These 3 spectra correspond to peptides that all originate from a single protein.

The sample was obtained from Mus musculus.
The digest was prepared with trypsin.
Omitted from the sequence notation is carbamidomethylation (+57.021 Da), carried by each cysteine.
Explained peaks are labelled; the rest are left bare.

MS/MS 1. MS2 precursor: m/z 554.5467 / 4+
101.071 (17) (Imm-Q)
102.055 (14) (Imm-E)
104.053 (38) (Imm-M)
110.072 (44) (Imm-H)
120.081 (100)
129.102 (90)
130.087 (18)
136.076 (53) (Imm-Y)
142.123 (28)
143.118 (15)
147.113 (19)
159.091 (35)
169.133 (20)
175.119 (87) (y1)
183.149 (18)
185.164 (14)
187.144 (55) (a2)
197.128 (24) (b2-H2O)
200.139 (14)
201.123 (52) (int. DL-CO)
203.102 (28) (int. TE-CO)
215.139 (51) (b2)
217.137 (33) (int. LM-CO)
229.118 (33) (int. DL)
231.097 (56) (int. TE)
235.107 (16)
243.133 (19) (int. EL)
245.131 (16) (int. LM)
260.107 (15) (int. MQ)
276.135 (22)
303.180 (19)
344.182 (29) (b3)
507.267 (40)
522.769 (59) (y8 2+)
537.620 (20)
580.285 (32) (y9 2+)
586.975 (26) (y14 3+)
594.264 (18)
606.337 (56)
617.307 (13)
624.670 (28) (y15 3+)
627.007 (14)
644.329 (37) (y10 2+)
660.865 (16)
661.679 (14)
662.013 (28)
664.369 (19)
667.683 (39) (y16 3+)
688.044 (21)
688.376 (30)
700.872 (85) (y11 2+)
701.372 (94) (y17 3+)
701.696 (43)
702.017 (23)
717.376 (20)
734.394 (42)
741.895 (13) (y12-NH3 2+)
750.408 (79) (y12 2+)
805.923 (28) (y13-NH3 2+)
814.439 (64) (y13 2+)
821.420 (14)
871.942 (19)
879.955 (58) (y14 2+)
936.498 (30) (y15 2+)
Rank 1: ITELMQVLKDLNHGRYER (secure, 99%)

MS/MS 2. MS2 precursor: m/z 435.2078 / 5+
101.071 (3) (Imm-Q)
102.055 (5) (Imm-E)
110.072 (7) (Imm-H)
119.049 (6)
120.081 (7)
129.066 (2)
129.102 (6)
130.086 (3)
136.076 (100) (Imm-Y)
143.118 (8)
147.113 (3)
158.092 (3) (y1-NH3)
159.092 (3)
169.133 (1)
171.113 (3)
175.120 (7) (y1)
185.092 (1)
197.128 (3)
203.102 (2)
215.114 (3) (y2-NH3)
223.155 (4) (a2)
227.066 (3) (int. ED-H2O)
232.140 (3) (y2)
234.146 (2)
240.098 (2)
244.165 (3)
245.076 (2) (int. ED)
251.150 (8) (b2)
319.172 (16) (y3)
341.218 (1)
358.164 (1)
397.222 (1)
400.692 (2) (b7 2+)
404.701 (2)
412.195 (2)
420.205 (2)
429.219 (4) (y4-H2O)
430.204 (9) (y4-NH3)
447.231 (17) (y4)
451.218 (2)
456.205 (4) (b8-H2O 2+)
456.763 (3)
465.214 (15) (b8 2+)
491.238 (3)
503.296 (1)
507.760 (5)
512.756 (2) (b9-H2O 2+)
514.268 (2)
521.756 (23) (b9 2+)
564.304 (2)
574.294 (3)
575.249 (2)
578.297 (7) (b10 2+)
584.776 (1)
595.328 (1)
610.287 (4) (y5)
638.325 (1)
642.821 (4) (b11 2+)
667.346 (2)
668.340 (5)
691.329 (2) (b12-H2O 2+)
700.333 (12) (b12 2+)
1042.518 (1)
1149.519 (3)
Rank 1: HLHSTHSELLEDYYQSGR (secure, 99%)

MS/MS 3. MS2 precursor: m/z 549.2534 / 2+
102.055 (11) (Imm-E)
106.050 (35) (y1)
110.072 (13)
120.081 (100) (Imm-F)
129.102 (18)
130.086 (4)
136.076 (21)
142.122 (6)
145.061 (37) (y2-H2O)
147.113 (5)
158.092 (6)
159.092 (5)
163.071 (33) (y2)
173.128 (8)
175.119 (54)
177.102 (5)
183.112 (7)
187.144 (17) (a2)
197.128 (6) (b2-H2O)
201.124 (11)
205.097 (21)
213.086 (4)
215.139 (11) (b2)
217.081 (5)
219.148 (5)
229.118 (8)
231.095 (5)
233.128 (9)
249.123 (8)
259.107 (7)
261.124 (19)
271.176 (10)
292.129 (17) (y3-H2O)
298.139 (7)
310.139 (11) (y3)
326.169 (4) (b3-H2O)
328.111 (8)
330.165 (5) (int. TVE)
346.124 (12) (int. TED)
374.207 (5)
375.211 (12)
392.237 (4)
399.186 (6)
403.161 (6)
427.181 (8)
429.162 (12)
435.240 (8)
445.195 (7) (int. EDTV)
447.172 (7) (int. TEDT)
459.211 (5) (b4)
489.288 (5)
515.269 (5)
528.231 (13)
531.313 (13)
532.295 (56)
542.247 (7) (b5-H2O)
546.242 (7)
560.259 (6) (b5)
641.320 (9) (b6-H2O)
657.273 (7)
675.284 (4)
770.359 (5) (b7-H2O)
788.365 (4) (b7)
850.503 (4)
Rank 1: ITEDTVEFGS (secure, 99%)

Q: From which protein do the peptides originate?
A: ATP-binding cassette sub-family D member 3 (Abcd3, P55096).

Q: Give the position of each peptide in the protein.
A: HLHSTHSELLEDYYQSGR (345-362), ITELMQVLKDLNHGRYER (391-408), ITEDTVEFGS (650-659).

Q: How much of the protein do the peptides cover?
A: Covered: 46 of 659 residues = 7%.